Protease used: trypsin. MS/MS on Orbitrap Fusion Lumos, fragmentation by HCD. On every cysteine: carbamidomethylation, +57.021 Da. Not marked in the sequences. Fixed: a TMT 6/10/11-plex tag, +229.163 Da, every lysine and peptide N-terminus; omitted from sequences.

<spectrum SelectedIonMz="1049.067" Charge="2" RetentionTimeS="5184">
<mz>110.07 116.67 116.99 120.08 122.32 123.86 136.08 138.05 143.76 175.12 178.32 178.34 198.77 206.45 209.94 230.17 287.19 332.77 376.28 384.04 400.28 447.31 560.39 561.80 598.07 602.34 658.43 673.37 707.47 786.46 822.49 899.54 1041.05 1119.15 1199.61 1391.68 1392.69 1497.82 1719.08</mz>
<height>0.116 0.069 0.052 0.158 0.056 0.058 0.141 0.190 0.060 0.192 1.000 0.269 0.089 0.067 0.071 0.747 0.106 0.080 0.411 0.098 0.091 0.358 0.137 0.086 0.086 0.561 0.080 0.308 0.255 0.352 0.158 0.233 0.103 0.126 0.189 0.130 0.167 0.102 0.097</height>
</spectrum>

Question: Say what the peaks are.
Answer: 376.28 y1, 447.31 y2, 560.39 y3, 707.47 y4, 822.49 y5, 287.19 b1, 400.28 b2, 602.34 b4, 673.37 b5, 786.46 b6, 899.54 b7, 120.08 Imm-F, 230.17 intact tag

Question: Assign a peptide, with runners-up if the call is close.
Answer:
#1 GLSDALICTDDFIAK (prob. 99%)

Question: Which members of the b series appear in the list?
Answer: b1, b2, b4, b5, b6 and b7.

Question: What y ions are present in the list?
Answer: y1, y2, y3, y4 and y5.